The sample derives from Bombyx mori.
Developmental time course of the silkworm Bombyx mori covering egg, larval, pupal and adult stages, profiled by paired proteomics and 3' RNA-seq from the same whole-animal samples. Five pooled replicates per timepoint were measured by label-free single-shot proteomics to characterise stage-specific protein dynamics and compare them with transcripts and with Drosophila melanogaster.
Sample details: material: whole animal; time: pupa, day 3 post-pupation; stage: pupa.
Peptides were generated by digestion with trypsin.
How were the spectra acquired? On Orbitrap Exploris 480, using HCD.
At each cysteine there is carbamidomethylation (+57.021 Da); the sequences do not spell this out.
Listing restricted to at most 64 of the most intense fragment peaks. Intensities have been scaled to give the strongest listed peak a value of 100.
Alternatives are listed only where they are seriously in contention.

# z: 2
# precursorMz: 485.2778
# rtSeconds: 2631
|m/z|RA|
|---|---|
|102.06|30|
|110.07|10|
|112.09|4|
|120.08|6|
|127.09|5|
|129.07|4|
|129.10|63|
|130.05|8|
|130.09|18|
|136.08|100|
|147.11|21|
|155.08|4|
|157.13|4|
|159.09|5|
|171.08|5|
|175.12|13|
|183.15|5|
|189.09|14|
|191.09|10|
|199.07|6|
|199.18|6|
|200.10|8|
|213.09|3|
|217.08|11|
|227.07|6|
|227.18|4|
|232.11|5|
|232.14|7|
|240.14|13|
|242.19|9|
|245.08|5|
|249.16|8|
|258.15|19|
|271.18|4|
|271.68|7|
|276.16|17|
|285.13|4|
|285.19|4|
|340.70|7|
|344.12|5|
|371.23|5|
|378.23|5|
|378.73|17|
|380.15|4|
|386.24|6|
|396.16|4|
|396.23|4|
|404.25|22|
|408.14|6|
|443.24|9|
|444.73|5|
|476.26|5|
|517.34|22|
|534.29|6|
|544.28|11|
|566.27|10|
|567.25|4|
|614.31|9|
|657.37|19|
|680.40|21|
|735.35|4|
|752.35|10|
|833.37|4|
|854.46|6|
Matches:
- AGAILTPNGR (prob. 0.90)
Error: +0.7 ppm; Cleavages seen: 7 of 9; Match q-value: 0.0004; From protein: ATP-dependent (S)-NAD(P)H-hydrate dehydratase (A0A8R1WHT8); Location: 184-193; Species: Bombyx mori; Observed mass: 968.541 Da
Explained peaks: 175.12 (y(1)) | 232.14 (y(2)) | 443.24 (y(4)) | 544.28 (y(5)) | 657.37 (y(6)) | 129.07 (b(2)) | 200.10 (b(3)) | 112.09 (imm R-17)